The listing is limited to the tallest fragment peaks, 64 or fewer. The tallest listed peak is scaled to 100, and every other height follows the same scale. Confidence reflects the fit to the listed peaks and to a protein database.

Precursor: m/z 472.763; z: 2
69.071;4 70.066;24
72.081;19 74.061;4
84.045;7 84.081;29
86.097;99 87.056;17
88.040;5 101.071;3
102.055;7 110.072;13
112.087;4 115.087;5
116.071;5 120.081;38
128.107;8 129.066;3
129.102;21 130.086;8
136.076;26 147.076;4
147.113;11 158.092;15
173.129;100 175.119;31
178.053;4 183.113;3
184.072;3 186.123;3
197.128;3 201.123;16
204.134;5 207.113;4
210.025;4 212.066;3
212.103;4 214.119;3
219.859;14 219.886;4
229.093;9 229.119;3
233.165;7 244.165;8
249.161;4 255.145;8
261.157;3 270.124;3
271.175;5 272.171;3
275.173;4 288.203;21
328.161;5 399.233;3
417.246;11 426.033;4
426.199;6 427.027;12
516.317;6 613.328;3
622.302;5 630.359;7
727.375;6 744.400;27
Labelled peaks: [(175.119, "y1+"), (288.203, "y2+"), (417.246, "y3+"), (516.317, "y4+"), (630.359, "y5+"), (744.400, "y6+"), (201.123, "b2+"), (158.092, "y1-NH3+"), (271.175, "y2-NH3+"), (399.233, "y3-H2O+"), (613.328, "y5-NH3+"), (727.375, "y6-NH3+"), (183.113, "b2-H2O+"), (173.129, "a2+"), (186.123, "internal-NV-CO"), (214.119, "internal-NV"), (229.093, "internal-NN"), (229.119, "internal-VE"), (328.161, "internal-NNV"), (72.081, "imm(V)"), (84.045, "imm(E-H2O)"), (86.097, "imm(L/I)"), (87.056, "imm(N)"), (102.055, "imm(E)"), (112.087, "imm(R-NH3)")]
Top candidate: SINNVELR (prob. 99%)
PTMs: none
Share of listed intensity explained: 57%
Cleavages seen: 6 of 7
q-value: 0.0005
Protein match: Cation transporting ATPase, putative (PF3D7_0727800, Q8IBH9)
Protein's organism: Plasmodium falciparum
Stretches of unproven order: S1-I2

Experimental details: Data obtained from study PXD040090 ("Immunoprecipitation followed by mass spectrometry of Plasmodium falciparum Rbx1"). The sample originates from Plasmodium falciparum 3D7. Recorded for this sample: genotype: episomal PfRbx1-myc expression; treatment: Myc-Trap immunoprecipitation; extract: anti-Myc immunoprecipitate eluate. The digestion used trypsin. Setup: Q Exactive HF, HCD.